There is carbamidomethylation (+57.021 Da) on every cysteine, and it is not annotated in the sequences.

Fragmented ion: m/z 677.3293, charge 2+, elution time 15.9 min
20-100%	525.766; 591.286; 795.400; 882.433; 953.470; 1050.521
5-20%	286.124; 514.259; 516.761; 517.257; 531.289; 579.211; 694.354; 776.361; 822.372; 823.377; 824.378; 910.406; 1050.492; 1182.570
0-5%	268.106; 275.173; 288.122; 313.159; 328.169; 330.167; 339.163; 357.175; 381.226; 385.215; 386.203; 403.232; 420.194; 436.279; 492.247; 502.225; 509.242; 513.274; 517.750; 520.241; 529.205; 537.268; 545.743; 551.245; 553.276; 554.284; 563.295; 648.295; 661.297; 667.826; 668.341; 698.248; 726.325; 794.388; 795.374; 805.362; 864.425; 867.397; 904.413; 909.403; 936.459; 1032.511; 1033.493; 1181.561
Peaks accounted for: y2 275.173; b3-H2O 286.124; internal-PAST 357.175; y3-NH3 386.203; y3 403.232; y4-NH3 514.259; y9-H2O++ 516.761; y9-NH3++ 517.257; internal-PASTY 520.241; y9++ 525.766; y4 531.289; y10++ 591.286; y5 694.354; y6 795.400; b8-H2O 805.362; y7-H2O 864.425; y7 882.433; y8 953.470; y9-H2O 1032.511; y9-NH3 1033.493; y9 1050.521; y10 1181.561; y10 isotope 1182.570
Top hit: ATMPASTYQQQK
Estimated probability: 99%
Modifications: none | Calculated mass: 1352.6395 Da | Precursor error: +3.4 ppm | Explained intensity: 68% | Bonds covered: 9 of 11 | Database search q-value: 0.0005 | Measured neutral mass: 1352.644 Da

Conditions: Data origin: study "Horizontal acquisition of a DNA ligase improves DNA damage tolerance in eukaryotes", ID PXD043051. This sample is of Adineta vaga origin. Sample details: material: whole animal soluble protein extract. enzyme=trypsin. Recorded on timsTOF Pro.